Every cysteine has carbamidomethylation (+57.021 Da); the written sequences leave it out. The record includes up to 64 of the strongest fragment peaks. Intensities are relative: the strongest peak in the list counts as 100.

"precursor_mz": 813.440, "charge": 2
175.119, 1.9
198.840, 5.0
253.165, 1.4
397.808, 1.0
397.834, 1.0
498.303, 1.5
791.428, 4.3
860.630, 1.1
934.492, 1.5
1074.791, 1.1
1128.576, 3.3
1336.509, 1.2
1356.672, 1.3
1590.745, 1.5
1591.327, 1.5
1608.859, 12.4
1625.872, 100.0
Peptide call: IRVEGHANTTTGTLR (90%)
PTMs: none | Calculated monoisotopic mass: 1624.8645 Da | Backbone bonds with an ion: 3 of 14 | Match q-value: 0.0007 | Measured neutral mass: 1624.865 Da | Order taken from the database: I1-E4, G5-H6, A7-L14
Fragment matches:
- 175.119: y_1
- 253.165: b_2-NH3
- 498.303: b_4
- 934.492: y_9
- 1128.576: y_11
- 1625.872: prec

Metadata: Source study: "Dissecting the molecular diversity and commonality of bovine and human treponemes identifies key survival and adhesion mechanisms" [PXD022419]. The sample: organism: Treponema phagedenis; material: cell pellet. Digestion: trypsin. Spectra were acquired on Q Exactive.